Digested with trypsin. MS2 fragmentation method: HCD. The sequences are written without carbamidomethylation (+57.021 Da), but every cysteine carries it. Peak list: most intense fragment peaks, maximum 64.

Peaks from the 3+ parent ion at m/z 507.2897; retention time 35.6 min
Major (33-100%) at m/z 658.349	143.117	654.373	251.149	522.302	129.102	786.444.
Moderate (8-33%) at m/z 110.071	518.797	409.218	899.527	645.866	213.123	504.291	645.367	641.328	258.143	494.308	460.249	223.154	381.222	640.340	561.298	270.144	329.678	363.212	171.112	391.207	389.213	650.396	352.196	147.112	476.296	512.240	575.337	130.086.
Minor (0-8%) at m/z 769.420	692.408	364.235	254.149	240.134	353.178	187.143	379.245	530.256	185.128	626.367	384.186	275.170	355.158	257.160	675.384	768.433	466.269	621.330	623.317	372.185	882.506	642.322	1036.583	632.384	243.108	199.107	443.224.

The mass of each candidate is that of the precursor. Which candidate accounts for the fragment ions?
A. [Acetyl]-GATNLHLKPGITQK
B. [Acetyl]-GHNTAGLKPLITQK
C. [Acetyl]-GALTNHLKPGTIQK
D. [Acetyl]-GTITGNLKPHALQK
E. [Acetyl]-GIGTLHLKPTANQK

E, which is [Acetyl]-GIGTLHLKPTANQK.

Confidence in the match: 0.99
Peak assignments:
110.07: Imm-H
129.10: y1-H2O
130.09: y1-NH3
143.12: int IG-CO
147.11: y1
171.11: int IG
185.13: a2
199.11: int PT
213.12: b2
223.15: int LH-CO
243.11: int NQ
251.15: int LH
257.16: y2-H2O
258.14: y2-NH3
270.14: b3
275.17: y2
329.68: y6 2+
352.20: int TLH
353.18: b4-H2O
364.24: int LHL
372.19: y3-NH3
379.25: int HLK
384.19: int PTAN
389.21: y3
409.22: int GTLH
443.22: y4-NH3
460.25: y4
466.27: b5-H2O
476.30: int HLKP
518.80: y9 2+
561.30: y5
575.34: y10 2+
621.33: b6
640.34: y6-H2O
641.33: y6-NH3
645.37: y12-H2O 2+
645.87: y12-H2O 2+ isotope
654.37: y12 2+
658.35: y6
768.43: y7-H2O
769.42: y7-NH3
786.44: y7
882.51: y8-NH3
899.53: y8
1036.58: y9